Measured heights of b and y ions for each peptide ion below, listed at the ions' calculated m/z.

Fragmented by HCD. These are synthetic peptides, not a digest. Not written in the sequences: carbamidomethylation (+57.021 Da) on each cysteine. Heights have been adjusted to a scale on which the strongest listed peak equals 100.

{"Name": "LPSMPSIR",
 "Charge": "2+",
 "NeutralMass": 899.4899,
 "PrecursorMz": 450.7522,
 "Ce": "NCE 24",
 "mz_values": [175.119, 211.144, 236.648, 298.176, 302.168, 345.684, 375.235, 394.210, 429.217, 472.288, 603.328, 613.301, 690.360, 726.385, 787.413],
 "intensity_values": [1, 9, 2, 3, 1, 1, 1, 100, 3, 23, 6, 1, 31, 1, 11],
 "label": ["y1", "b2", "y4^2", "b3", "y5^2", "y6^2", "y3", "y7^2", "b4", "y4", "y5", "b6", "y6", "b7", "y7"]}

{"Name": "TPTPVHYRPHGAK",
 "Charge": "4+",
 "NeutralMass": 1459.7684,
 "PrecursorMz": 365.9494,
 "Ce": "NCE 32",
 "mz_values": [147.113, 199.108, 275.171, 322.507, 387.881, 414.727, 483.257, 532.791, 581.317, 631.841, 828.448, 965.506, 1064.575],
 "intensity_values": [36, 39, 18, 14, 22, 17, 100, 38, 51, 15, 53, 36, 13],
 "label": ["y1", "b2", "y3", "y8^3", "y10^3", "y7^2", "y8^2", "y9^2", "y10^2", "y11^2", "y7", "y8", "y9"]}

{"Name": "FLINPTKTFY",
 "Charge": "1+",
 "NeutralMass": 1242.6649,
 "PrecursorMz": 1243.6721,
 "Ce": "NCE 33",
 "mz_values": [261.160, 329.150, 374.244, 488.287, 558.292, 585.340, 659.340, 686.387, 756.393, 814.482, 870.436, 915.530, 983.520, 1062.598],
 "intensity_values": [56, 5, 16, 21, 41, 6, 8, 9, 100, 13, 21, 44, 5, 21],
 "label": ["b2", "y2", "b3", "b4", "y4", "b5", "y5", "b6", "y6", "b7", "y7", "b8", "y8", "b9"]}

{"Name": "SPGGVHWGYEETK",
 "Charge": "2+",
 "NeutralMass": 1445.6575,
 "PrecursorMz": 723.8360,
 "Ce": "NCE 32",
 "mz_values": [147.113, 185.092, 242.114, 248.160, 299.135, 377.203, 398.203, 506.246, 525.238, 535.262, 535.738, 574.772, 600.259, 603.283, 631.794, 669.309, 680.320, 721.342, 726.330, 778.363, 912.410, 941.426, 1049.469, 1070.469, 1148.537, 1199.512, 1205.559, 1262.580, 1300.559],
 "intensity_values": [63, 23, 14, 100, 35, 21, 24, 14, 40, 34, 6, 6, 11, 23, 50, 11, 74, 24, 72, 11, 84, 15, 69, 18, 9, 35, 13, 35, 9],
 "label": ["y1", "b2", "b3", "y2", "b4", "y3", "b5", "y4", "y8^2", "b6", "b10^2", "y9^2", "b11^2", "y10^2", "y11^2", "y5", "y12^2", "b7", "y6", "b8", "y7", "b9", "y8", "b10", "y9", "b11", "y10", "y11", "b12"]}

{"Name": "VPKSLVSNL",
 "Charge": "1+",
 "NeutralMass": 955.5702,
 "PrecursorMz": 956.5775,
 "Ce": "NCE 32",
 "mz_values": [197.128, 325.223, 333.177, 412.255, 525.340, 624.408, 711.440, 760.456, 825.483, 857.509],
 "intensity_values": [22, 22, 7, 29, 88, 100, 26, 12, 22, 26],
 "label": ["b2", "b3", "y3", "b4", "b5", "b6", "b7", "y7", "b8", "y8"]}

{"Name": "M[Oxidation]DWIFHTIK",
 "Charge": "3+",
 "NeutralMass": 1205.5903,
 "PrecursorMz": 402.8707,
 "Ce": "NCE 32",
 "mz_values": [147.113, 249.655, 260.197, 263.070, 323.190, 361.245, 379.732, 449.149, 472.771, 498.303, 645.372, 758.456, 846.360],
 "intensity_values": [100, 18, 52, 8, 16, 41, 13, 10, 2, 31, 43, 14, 2],
 "label": ["y1", "y4^2", "y2", "b2", "y5^2", "y3", "y6^2", "b3", "y7^2", "y4", "y5", "y6", "b6"]}

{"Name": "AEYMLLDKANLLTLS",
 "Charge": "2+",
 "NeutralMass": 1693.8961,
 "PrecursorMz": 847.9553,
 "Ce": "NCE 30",
 "mz_values": [106.050, 201.087, 219.134, 320.182, 364.150, 433.266, 495.191, 518.263, 544.322, 575.284, 608.275, 631.826, 721.359, 738.892, 836.386, 859.525, 974.552, 1035.518, 1087.636, 1149.561, 1200.720, 1262.645, 1331.760, 1375.729, 1476.777],
 "intensity_values": [4, 43, 45, 20, 100, 4, 35, 3, 3, 28, 44, 28, 34, 20, 10, 6, 12, 18, 12, 58, 9, 44, 5, 13, 6],
 "label": ["y1", "b2", "y2", "y3", "b3", "y4", "b4", "b9^2", "y10^2", "b10^2", "b5", "b11^2", "b6", "b13^2", "b7", "y8", "y9", "b9", "y10", "b10", "y11", "b11", "y12", "b12", "b13"]}